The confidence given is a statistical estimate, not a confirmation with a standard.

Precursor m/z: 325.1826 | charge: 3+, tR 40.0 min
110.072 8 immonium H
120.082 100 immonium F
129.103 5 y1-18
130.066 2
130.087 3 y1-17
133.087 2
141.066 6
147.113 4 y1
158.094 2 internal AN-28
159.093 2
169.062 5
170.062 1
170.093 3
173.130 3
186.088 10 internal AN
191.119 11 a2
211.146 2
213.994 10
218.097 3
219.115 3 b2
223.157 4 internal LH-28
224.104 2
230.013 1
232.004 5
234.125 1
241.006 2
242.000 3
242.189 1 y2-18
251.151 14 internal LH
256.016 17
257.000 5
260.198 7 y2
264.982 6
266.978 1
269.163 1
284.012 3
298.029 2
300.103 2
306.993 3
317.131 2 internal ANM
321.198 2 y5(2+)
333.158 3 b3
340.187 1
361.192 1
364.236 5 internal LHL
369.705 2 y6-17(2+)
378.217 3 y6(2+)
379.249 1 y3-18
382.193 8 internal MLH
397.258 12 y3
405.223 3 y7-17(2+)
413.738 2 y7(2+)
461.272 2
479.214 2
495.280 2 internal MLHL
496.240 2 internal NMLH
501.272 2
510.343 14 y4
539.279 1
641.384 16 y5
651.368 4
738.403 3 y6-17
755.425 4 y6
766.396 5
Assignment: FANMLHLK [0.99]
Mods: none | Calculated monoisotopic mass: 972.5215 Da | Precursor error: +4.6 ppm | Precursor neutral mass: 972.526 Da

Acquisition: Organism of origin: Homo sapiens. How were the ions fragmented? By HCD.